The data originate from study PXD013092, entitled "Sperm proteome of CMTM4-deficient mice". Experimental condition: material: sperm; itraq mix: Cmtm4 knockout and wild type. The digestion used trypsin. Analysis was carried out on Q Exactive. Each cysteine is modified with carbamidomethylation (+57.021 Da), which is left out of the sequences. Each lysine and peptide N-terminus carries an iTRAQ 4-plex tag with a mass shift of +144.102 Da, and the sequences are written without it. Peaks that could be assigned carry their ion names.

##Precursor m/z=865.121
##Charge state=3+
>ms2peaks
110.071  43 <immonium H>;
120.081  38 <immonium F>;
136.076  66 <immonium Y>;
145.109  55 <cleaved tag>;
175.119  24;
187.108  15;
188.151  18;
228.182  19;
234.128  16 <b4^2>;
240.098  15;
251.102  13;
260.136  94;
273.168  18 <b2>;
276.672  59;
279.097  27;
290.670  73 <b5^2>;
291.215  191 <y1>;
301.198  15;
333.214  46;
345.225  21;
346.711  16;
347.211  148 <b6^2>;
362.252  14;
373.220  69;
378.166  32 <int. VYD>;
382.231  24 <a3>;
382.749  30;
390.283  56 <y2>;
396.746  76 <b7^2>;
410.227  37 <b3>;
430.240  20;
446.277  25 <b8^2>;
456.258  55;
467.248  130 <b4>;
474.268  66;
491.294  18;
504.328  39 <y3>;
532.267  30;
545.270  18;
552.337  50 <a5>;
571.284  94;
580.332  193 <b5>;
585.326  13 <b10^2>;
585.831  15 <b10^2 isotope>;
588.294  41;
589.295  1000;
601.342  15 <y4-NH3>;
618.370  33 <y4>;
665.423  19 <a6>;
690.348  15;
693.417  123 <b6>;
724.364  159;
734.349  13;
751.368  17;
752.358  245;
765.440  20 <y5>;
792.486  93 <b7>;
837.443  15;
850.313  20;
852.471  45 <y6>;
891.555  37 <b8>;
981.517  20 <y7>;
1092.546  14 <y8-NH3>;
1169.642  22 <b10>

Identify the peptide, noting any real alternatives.
GAHGIIVVYDVTDQESFNNVK
Probability correct: 99%

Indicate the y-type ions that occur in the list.
y1, y2, y3, y4, y5, y6 and y7.

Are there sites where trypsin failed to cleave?
No site was missed.